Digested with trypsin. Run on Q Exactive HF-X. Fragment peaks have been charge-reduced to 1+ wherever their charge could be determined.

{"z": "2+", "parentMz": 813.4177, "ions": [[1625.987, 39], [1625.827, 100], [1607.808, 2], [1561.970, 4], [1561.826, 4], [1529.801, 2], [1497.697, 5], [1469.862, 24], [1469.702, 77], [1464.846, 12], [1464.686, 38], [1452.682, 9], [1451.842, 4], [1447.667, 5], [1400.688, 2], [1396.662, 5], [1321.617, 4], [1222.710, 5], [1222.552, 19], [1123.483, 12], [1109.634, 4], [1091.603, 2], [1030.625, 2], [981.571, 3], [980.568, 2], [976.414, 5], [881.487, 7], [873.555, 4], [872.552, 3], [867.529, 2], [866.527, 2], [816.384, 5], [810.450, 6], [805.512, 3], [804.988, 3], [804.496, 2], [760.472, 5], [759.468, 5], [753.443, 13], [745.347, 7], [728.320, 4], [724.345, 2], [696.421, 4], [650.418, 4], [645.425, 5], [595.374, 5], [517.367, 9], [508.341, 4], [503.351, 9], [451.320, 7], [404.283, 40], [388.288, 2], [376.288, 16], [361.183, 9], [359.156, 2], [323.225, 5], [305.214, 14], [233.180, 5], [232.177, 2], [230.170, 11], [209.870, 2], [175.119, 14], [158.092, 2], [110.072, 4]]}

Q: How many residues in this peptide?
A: 12 amino acid residues.

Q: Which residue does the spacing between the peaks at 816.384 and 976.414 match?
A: The spacing comes out at 160.030. That corresponds to cysteine (C) with carbamidomethylation, residue mass 160.031.

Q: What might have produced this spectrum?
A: [+304.2071]-VVFC[+57.0215]APASEGER
Estimated confidence: 99%

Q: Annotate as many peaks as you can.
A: 158.092 y(1)-NH3; 175.119 y(1); 305.214 intact tag; 361.183 y(3); 376.288 a(1); 404.283 b(1); 503.351 b(2); 650.418 b(3); 728.320 y(7)-NH3; 745.347 y(7); 810.450 b(4); 816.384 y(8); 881.487 b(5); 976.414 y(9); 1123.483 y(10); 1222.552 y(11); 1625.827 precursor

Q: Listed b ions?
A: b1, b2, b3, b4 and b5.

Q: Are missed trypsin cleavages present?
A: There are none.

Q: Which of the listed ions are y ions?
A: y1, y3, y7, y8, y9, y10 and y11.

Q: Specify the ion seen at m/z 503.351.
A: At m/z 503.351 the ion is b(2), which denotes the first 2 residues (VV), charge 1+.